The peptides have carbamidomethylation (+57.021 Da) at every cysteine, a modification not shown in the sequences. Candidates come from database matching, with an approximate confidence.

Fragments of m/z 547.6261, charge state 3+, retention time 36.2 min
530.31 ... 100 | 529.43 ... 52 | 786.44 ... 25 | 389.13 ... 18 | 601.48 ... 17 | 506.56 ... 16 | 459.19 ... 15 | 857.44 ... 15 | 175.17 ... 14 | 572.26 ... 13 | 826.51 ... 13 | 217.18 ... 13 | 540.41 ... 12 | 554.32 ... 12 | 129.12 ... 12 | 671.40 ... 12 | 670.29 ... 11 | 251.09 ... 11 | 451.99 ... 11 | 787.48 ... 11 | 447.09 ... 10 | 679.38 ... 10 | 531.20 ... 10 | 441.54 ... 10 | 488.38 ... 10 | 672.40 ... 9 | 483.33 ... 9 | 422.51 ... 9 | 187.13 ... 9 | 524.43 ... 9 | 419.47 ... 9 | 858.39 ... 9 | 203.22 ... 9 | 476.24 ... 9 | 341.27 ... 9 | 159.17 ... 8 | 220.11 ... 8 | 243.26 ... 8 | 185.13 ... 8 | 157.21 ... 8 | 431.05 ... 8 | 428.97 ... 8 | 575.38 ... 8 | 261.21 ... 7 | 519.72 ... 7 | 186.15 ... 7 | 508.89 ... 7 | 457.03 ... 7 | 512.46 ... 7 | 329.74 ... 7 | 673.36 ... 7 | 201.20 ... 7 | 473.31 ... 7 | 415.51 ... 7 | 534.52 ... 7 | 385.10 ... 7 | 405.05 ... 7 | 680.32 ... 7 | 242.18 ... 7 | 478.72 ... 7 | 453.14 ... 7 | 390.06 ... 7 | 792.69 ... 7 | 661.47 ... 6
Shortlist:
* ELEEAVLAGGAAANAVR 0.99
Modified residues: none
Calculated monoisotopic mass: 1639.8529 Da
Explained intensity: 39%
Cleavages seen: 10 of 16
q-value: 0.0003
Measured neutral mass: 1639.856 Da
Identified fragments:
* 157.21 = y(1)-H2O
* 175.17 = y(1)
* 243.26 = b(2)
* 419.47 = b(8)-H2O++
* 459.19 = y(4)
* 476.24 = b(10)-H2O++
* 530.31 = y(5)
* 531.20 = y(5) isotope
* 554.32 = b(5)-H2O
* 572.26 = b(5)
* 601.48 = y(6)
* 671.40 = b(6)
* 672.40 = y(7)
* 786.44 = y(9)
* 787.48 = y(9) isotope
* 857.44 = y(10)
* 858.39 = y(10) isotope

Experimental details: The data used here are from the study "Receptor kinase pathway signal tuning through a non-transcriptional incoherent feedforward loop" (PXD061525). The sample analysed here came from Arabidopsis thaliana. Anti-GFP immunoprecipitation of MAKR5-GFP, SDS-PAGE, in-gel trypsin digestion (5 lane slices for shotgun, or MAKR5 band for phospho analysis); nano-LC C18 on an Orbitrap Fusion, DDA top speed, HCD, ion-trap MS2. Conditions of this sample: treatment: CLE45 peptide; material: seedlings; dose: 20 nM; time: 2 h treatment; extract: anti-GFP immunoprecipitate, MAKR5 gel band 60-100 kDa. Enzyme: trypsin. Measurements were performed with Orbitrap Fusion as the instrument. MS2 resolution: low (0.5 m/z tolerance).